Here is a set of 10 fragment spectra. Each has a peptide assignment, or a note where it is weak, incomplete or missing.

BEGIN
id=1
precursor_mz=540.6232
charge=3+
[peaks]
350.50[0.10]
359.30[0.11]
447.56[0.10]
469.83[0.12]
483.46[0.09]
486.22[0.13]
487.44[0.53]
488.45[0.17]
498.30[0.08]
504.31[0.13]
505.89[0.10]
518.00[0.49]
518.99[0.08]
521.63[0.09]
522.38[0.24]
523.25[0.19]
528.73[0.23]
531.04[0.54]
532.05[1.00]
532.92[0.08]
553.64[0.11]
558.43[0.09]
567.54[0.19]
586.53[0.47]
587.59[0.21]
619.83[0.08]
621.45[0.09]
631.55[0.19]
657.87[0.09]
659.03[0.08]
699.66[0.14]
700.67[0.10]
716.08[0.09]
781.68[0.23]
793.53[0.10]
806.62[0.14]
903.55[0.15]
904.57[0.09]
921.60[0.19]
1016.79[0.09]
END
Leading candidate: EKYEGWGALVQALR (highly likely)
Formula: C74H114N20O21; Monoisotopic mass: 1618.8467 Da; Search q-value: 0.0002; Order taken from the database: E1-W6, G7-A8, A12-R14
Identified fragments: [(350.50, "y6++"), (359.30, "y3+"), (487.44, "y4+"), (488.45, "y4+ isotope"), (518.00, "b9++"), (522.38, "a4+"), (558.43, "b10-H2O++"), (567.54, "b10++"), (586.53, "y5+"), (587.59, "y5+ isotope"), (631.55, "b11++"), (699.66, "y6+"), (793.53, "b6+"), (903.55, "b8-H2O+"), (904.57, "b8-H2O+ isotope"), (921.60, "b8+")]

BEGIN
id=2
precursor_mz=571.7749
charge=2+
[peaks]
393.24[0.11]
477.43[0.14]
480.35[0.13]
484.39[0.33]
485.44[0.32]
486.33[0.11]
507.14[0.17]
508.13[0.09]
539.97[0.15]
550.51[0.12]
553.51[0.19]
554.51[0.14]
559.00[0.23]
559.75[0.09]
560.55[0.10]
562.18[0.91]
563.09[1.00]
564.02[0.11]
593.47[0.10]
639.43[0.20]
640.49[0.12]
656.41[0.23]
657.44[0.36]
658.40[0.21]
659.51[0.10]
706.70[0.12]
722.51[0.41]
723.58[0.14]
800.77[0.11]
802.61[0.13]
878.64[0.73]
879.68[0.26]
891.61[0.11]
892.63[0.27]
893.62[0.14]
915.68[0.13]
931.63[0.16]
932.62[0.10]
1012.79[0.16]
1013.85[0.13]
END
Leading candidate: YTGVELDAM[Oxidation]K (highly likely)
Formula: C49H79N11O18S; Monoisotopic mass: 1141.5325 Da; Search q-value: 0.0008; Order taken from the database: Y1-T2, G3-V4, D7-K10
Identified fragments: [(393.24, "a4+"), (480.35, "y4+"), (550.51, "b5+"), (563.09, "p-H2O++"), (593.47, "y5+"), (722.51, "y6+"), (723.58, "y6+ isotope"), (878.64, "y8+"), (879.68, "y8+ isotope")]

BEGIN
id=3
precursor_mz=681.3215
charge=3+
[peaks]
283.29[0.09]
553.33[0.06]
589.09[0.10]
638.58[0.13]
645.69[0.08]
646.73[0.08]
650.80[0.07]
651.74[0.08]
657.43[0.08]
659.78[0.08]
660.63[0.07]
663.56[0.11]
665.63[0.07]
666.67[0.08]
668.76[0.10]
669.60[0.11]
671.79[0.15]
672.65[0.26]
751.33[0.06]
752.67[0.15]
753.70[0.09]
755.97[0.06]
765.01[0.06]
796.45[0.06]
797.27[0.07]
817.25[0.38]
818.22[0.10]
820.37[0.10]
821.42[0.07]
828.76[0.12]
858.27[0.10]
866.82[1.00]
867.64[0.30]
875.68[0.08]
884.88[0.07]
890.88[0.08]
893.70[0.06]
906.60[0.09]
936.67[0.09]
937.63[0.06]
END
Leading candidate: YFVEEVVSGFDETDIHR (highly likely)
Formula: C92H132N22O31; Monoisotopic mass: 2040.9429 Da; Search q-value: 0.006; Organism: Selaginella moellendorffii; Order taken from the database: Y1-F2, E5-V6, S8-R17
Identified fragments: [(283.29, "a2+"), (589.09, "y10++"), (638.58, "y11++"), (752.67, "y13++"), (817.25, "y14++"), (866.82, "y15++")]

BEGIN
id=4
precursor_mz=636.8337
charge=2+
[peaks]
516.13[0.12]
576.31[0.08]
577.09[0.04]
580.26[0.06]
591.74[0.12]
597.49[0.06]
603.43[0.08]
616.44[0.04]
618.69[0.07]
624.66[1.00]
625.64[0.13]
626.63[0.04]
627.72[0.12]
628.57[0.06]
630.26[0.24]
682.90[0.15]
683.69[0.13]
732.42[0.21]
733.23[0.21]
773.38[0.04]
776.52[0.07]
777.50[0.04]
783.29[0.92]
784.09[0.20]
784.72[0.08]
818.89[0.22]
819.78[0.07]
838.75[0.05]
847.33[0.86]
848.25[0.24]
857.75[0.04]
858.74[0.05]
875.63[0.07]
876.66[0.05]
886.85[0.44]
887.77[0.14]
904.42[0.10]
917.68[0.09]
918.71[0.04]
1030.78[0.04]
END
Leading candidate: LELETAFHQGK (highly likely)
Formula: C57H89N15O18; Monoisotopic mass: 1271.6510 Da; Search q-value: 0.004; Organism: Selaginella moellendorffii; Order taken from the database: E2-L3, E4-A6, F7-K11
Identified fragments: [(580.26, "y10++"), (616.44, "y5+"), (627.72, "p-H2O++"), (776.52, "a7+"), (917.68, "y8+"), (918.71, "y8+ isotope")]

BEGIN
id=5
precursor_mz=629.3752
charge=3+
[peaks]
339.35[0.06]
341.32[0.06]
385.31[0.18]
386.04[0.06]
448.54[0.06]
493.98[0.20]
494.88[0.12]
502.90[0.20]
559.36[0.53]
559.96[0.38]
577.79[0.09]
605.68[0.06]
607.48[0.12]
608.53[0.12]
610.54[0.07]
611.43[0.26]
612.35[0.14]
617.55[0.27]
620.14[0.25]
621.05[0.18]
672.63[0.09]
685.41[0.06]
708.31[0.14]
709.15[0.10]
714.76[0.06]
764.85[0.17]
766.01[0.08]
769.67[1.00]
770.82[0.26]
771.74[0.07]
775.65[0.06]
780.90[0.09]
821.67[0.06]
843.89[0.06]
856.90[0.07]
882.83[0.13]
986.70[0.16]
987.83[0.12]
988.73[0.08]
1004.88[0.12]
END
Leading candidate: YAVVSALAASAIPSLLLAR (about even)
Identified fragments: [(341.32, "y3-H2O+"), (493.98, "b11-H2O++"), (502.90, "b11++"), (559.36, "b12++"), (672.63, "y6+"), (708.31, "b15++"), (764.85, "b16++"), (769.67, "y7+"), (770.82, "y7+ isotope"), (775.65, "b8+"), (856.90, "b18++"), (882.83, "y8+"), (986.70, "b11-H2O+"), (987.83, "b11-H2O+ isotope"), (1004.88, "b11+")]

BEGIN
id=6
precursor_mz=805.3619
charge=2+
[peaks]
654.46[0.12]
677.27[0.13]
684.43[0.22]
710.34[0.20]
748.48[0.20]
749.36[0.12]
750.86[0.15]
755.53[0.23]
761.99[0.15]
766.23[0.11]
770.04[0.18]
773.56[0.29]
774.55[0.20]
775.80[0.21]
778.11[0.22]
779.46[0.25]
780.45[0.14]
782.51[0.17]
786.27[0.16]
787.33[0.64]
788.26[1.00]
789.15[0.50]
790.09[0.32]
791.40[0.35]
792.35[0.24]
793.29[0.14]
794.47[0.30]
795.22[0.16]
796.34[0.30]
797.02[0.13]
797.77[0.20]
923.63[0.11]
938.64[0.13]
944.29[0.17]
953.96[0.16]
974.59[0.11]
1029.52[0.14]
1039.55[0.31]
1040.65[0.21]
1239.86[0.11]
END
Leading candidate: ELQEATNNFSEDGR (highly likely)
Formula: C65H100N20O28; Monoisotopic mass: 1608.7016 Da; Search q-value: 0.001; Organism: Selaginella moellendorffii; Order taken from the database: E1-L2, Q3-A5, T6-N7, F9-R14
Identified fragments: [(654.46, "b6-H2O+"), (684.43, "y12++"), (710.34, "y6+"), (786.27, "b7+"), (796.34, "p-H2O++"), (1029.52, "b9-H2O+"), (1039.55, "y9+"), (1040.65, "y9+ isotope")]

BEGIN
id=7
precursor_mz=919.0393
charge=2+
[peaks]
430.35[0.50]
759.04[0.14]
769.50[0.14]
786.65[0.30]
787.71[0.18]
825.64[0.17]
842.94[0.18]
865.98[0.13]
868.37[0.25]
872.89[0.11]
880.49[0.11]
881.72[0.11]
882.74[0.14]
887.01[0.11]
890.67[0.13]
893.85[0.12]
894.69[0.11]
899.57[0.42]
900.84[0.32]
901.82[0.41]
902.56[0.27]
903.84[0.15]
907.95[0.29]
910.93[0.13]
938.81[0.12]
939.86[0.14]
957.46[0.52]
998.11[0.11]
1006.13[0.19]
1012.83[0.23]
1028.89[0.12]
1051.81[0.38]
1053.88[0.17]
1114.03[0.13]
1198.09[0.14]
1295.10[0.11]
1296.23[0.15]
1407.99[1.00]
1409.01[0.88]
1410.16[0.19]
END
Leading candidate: AIVDSILILINEIPDAK (highly likely)
Formula: C84H145N19O26; Monoisotopic mass: 1836.0608 Da; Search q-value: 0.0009; Order taken from the database: A1-I8, N11-I13, P14-K17
Identified fragments: [(430.35, "y4+"), (769.50, "y7-NH3+"), (786.65, "y7+"), (787.71, "y7+ isotope"), (825.64, "b8+"), (899.57, "y8+"), (938.81, "b9+"), (1012.83, "y9+"), (1051.81, "b10+"), (1407.99, "b13+"), (1409.01, "b13+ isotope")]

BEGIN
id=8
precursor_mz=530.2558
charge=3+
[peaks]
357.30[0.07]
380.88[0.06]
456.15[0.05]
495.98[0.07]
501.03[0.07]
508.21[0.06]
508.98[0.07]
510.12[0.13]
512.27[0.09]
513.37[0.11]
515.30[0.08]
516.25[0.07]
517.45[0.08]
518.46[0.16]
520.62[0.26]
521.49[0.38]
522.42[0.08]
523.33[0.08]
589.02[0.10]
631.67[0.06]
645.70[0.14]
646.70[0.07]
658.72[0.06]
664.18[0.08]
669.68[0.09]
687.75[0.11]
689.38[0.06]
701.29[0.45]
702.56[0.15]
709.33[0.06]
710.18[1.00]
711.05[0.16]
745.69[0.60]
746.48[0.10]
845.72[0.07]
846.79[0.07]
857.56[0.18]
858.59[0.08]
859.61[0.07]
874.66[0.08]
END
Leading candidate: VAELEEEMSSLHSK (highly likely)
Formula: C66H109N17O26S; Monoisotopic mass: 1587.7450 Da; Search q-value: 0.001; Organism: Selaginella moellendorffii; Order taken from the database: E5-S9, S10-K14
Identified fragments: [(510.12, "b9++"), (589.02, "y10++"), (645.70, "y11++"), (710.18, "y12++"), (745.69, "y13++")]

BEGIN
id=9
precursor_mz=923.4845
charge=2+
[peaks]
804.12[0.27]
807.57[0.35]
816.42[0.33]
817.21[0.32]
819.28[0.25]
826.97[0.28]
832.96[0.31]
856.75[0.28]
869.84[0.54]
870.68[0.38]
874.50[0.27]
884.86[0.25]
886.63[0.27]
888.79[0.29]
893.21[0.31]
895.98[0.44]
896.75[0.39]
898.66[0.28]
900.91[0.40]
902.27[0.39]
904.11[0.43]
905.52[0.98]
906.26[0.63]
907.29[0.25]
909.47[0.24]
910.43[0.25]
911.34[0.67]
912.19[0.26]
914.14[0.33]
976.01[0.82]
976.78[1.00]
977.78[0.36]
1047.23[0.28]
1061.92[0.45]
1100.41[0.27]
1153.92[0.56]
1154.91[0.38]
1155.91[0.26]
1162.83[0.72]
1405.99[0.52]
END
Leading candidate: VNQVGSVTESIQAALDSK (highly likely)
Formula: C77H132N22O30; Monoisotopic mass: 1844.9480 Da; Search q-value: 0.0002; Order taken from the database: V1-V4, G5-V7, E9-K18
Identified fragments: [(886.63, "a9+"), (1061.92, "y10+"), (1162.83, "y11+"), (1405.99, "y14+")]

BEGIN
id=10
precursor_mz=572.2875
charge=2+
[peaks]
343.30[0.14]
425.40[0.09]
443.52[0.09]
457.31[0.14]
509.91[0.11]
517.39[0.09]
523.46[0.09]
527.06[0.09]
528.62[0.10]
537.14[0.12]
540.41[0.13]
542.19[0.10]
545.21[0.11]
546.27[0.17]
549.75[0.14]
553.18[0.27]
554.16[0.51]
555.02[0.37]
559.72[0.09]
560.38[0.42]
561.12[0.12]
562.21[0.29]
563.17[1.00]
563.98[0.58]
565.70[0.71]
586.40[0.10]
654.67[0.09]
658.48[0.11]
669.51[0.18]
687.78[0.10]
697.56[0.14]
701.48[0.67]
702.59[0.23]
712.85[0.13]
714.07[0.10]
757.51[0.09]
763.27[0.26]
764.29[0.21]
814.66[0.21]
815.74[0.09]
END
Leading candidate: ESLIDENPAR (almost certain)
Formula: C47H78N14O19; Monoisotopic mass: 1142.5568 Da; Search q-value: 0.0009; Order taken from the database: E1-L3, P8-R10
Identified fragments: [(343.30, "y3+"), (425.40, "b4-H2O+"), (443.52, "b4+"), (457.31, "y4+"), (540.41, "b5-H2O+"), (563.17, "p-H2O++"), (586.40, "y5+"), (701.48, "y6+"), (702.59, "y6+ isotope"), (814.66, "y7+"), (815.74, "y7+ isotope")]

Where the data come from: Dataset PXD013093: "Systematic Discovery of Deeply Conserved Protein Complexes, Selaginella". The analysed material came from Selaginella moellendorffii. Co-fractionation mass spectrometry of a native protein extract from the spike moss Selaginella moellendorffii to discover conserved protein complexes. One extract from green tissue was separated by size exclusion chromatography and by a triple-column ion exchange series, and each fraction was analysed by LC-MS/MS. Proteolysis: trypsin. Spectra were acquired on Orbitrap Fusion Lumos. Expect fragment mass errors of up to 0.5 m/z.